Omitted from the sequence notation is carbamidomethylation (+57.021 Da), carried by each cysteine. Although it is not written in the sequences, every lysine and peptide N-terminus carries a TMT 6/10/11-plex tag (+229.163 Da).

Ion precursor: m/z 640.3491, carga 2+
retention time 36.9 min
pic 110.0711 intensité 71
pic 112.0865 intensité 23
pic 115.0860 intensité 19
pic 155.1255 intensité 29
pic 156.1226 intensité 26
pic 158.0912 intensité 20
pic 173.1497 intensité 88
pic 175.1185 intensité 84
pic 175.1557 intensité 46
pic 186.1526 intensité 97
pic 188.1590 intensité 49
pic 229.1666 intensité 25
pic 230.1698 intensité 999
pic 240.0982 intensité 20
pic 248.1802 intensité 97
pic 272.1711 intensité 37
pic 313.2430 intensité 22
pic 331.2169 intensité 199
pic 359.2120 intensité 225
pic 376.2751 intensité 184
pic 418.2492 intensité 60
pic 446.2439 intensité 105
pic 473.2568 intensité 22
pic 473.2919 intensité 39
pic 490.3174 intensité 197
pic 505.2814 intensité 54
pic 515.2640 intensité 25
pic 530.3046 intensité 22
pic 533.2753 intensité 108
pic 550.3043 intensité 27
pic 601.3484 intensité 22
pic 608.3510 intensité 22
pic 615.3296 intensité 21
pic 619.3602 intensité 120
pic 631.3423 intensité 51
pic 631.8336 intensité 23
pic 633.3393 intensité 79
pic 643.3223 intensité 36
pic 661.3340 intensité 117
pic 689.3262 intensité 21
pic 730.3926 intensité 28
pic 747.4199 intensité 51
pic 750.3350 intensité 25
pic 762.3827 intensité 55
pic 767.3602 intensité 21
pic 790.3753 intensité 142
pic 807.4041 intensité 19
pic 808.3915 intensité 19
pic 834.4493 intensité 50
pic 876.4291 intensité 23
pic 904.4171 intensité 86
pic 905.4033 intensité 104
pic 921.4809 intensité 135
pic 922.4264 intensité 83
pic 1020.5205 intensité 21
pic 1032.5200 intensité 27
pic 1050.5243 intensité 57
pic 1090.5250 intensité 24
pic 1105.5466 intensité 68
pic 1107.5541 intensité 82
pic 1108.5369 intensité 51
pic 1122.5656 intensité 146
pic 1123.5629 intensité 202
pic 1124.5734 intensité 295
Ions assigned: 376.28 y1+ +K, 490.32 y2+ +N, 619.36 y3+ +E, 747.42 y4+ +Q, 834.45 y5+ +S, 921.48 y6+ +S, 359.21 b1+ +E, 446.24 b2+ +S, 533.28 b3+ +S, 661.33 b4+ +Q, 790.38 b5+ +E, 904.42 b6+ +N, 473.29 y2-NH3+, 601.35 y3-H2O+, 730.39 y4-NH3+, 515.26 b3-H2O+, 643.32 b4-H2O+, 331.22 a1+, 418.25 a2+, 505.28 a3+, 633.34 a4+, 762.38 a5+, 876.43 a6+, 631.34 precursor-H2O++, 631.83 precursor-NH3++, 230.17 intact tag
Interpretation: ESSQENK - 99%
Mods: only the fixed ones
Theoretical neutral mass: 1278.6821 Da
Matched intensity: 60%
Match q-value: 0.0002
Observed mass: 1278.684 Da

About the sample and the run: The biological material was derived from Homo sapiens. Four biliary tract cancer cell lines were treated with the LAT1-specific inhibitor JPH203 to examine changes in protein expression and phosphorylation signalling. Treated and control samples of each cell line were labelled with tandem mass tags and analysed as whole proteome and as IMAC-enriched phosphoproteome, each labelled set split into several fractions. Conditions of this sample: strain: KKU-055; material: biliary tract cancer cells; extract: whole proteome. Protease: trypsin. The spectra were recorded on Q Exactive.